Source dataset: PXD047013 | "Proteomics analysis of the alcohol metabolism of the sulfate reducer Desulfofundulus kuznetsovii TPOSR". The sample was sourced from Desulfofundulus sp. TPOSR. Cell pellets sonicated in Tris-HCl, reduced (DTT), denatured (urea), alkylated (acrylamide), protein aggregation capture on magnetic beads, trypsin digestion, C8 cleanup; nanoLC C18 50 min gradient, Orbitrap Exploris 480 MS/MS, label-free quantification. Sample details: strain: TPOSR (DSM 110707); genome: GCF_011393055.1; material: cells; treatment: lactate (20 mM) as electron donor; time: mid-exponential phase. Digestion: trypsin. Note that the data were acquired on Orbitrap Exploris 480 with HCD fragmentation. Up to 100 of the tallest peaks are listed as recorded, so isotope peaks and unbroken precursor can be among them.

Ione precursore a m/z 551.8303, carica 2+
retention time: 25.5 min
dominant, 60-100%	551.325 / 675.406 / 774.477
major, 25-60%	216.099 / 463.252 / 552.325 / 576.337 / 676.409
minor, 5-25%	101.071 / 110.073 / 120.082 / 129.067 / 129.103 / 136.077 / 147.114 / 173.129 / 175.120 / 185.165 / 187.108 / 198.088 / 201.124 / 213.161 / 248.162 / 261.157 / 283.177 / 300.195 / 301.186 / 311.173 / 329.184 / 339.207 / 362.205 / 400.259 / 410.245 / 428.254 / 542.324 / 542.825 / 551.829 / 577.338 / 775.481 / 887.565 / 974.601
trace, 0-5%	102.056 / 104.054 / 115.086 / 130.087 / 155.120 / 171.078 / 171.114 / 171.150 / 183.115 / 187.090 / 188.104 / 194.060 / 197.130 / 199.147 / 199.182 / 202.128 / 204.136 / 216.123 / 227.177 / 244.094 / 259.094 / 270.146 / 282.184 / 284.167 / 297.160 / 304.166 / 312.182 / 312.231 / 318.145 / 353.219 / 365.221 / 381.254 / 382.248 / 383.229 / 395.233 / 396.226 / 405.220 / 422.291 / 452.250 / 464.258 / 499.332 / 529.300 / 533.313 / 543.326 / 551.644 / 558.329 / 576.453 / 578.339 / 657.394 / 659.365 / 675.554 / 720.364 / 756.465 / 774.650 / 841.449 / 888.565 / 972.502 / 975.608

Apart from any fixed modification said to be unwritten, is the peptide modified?
No.

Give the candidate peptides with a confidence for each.
GASLVVLTTGGK 0.99

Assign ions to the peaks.
101.071 a2
129.067 b2
129.103 y1-18
130.087 y1-17
147.114 y1
171.150 int(VV-28)
173.129 int(SL-28)
183.115 int(SL-18)
185.165 int(LV-28)
187.108 y2-17
188.104 a3
198.088 b3-18
199.147 int(VV)
201.124 int(SL)
202.128 int(SL) 13C
204.136 y2
213.161 int(LV)
216.099 b3
261.157 y3
282.184 int(SLV-18)
300.195 int(SLV)
301.186 a4
311.173 b4-18
312.231 int(LVV)
329.184 b4
362.205 y4
400.259 a5
410.245 b5-18
428.254 b5
463.252 y5
464.258 y5 13C
551.829 precursor(2+)
558.329 y6-18
576.337 y6
577.338 y6 13C
578.339 y6 13C2
657.394 y7-18
675.406 y7
676.409 y7 13C
756.465 y8-18
774.477 y8
775.481 y8 13C
887.565 y9
888.565 y9 13C
974.601 y10
975.608 y10 13C

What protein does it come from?
Bifunctional phosphoglucose/phosphomannose isomerase (SAMN02745219_00584, A0A1M6C3N7, Desulfofundulus thermosubterraneus), residues 118 to 129.

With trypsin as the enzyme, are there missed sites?
It has none.